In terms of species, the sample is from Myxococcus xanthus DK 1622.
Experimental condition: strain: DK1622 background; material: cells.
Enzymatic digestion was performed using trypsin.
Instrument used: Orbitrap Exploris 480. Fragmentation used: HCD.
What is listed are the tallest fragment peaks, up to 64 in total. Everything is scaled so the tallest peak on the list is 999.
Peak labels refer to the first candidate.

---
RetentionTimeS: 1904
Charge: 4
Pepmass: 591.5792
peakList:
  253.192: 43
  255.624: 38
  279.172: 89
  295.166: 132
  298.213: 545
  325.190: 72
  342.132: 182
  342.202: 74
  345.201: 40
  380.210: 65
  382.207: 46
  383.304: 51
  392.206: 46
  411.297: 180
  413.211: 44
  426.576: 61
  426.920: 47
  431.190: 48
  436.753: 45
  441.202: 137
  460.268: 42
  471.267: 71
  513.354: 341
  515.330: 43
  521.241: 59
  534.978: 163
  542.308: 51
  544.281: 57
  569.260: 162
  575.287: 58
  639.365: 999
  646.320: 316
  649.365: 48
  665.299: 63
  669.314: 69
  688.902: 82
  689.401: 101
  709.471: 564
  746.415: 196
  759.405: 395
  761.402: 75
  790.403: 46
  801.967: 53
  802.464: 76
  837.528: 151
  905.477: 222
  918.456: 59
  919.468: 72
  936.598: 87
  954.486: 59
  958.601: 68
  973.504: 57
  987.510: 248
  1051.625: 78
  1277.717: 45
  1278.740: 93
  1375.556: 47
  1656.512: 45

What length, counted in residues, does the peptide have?
Residue count: 21.

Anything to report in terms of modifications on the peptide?
No, none to report.

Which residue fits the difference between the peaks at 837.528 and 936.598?
The spacing of 99.070 matches valine (V), whose residue mass is 99.068.

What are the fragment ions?
513.354 y4
709.471 y6
837.528 y7
936.598 y8
1051.625 y9
1277.717 y11
639.365 y11 2+
426.576 y11 3+
688.902 y12 2+
746.415 y13 2+
575.287 b5
646.320 b6
759.405 b7
380.210 b7 2+
436.753 b8 2+
987.510 b9
298.213 internal ALL
325.190 internal VQP
342.132 internal PED
342.202 internal LLD
431.190 internal DPFA
441.202 internal DVPE
569.260 internal PEDVQ
689.401 y12 2+ 13C

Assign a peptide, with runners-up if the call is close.
SKDPFALLDVPEDVQPVPLRK - 0.99

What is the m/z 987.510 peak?
m/z 987.510 represents b9, namely the first 9 residues (SKDPFALLD), charge 1+.

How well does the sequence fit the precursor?
Compared with the calculated m/z (591.5797), the error amounts to -0.8 ppm.